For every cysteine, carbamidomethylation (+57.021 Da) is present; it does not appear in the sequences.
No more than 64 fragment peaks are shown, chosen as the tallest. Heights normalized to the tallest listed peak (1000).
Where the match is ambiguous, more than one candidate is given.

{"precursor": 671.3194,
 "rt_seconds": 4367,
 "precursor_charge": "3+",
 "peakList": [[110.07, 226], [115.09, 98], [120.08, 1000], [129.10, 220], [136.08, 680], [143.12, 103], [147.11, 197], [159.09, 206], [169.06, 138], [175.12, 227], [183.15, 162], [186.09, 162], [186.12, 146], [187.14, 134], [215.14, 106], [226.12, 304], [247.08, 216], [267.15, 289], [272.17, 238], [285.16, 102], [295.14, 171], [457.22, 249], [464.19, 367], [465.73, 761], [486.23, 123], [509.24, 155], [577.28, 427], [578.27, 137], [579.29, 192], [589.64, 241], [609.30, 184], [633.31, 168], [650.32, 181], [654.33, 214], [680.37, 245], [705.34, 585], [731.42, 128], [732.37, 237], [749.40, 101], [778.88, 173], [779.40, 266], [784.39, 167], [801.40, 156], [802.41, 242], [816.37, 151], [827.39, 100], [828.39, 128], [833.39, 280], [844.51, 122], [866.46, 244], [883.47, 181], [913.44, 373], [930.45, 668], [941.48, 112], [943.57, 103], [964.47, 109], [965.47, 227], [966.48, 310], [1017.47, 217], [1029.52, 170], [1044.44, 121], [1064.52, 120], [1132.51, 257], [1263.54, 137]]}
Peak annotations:
y(1) 175.12
y(3) 464.19
y(4) 577.28
y(5) 705.34
y(6) 833.39
y(7) 930.45
y(7)++ 465.73
y(8) 1017.47
y(8)++ 509.24
y(9) 1132.51
y(10) 1263.54
b(2) 295.14
b(5) 579.29
b(6) 650.32
b(7) 749.40
y(6)-NH3 816.37
y(7)-NH3 913.44
y(7)-NH3++ 457.22
b(6)-NH3 633.31
b(7)-NH3 732.37
a(2) 267.15
PQ internal 226.12
MD internal 247.08
GNL internal 285.16
F immonium 120.08
Candidates:
- FFGNLAVMDSPQQICER [99%]
Modified residues: only the fixed ones
Chemical formula: C87H134N24O27S2
Calculated mass: 2010.9292 Da
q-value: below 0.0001
Protein: 26S proteasome non-ATPase regulatory subunit 5 (Psmd5, Q8BJY1)
Protein positions: 276-292
Organism: Mus musculus

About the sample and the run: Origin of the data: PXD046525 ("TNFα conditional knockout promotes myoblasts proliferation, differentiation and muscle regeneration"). Sample from Mus musculus. Sample conditions: material: primary myoblasts; genotype: floxed control (Tnf flox); time: 2 days differentiation; extract: cytoplasmic protein fraction. The peptides come from proteins digested with trypsin. These are HCD spectra acquired on Orbitrap Exploris 480.